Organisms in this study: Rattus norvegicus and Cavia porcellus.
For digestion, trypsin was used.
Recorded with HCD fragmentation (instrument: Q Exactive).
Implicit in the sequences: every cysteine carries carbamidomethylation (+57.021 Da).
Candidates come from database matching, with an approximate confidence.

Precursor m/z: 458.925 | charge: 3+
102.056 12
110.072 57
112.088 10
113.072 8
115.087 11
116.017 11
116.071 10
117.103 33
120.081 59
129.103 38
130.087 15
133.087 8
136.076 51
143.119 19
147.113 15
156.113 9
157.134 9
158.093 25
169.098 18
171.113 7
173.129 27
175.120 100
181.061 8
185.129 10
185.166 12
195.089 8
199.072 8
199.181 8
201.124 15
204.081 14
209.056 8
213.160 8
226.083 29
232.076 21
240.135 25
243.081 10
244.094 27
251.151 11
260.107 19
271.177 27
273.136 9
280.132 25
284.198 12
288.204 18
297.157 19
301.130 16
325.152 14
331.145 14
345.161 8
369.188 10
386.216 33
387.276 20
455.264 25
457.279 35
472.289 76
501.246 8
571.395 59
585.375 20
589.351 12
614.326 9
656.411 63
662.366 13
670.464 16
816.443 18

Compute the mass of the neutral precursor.
The neutral mass is 1373.753 Da, from (m/z − 1.00728) × 3.

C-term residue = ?
R (arginine).

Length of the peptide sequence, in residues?
Residues: 11.

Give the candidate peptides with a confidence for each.
HYSLLVYIPNR 99%

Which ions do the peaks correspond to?
110.072 -> imm H; 112.088 -> imm R-NH3; 136.076 -> imm Y; 158.093 -> y1-NH3; 175.120 -> y1; 273.136 -> a2; 301.130 -> b2; 369.188 -> y3-NH3; 386.216 -> y3; 501.246 -> b4; 614.326 -> b5; 662.366 -> y5

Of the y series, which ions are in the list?
y1, y3 and y5.

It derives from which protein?
1,4-alpha-glucan-branching enzyme (GBE1, H0V7G5, Cavia porcellus), residues 646 to 656.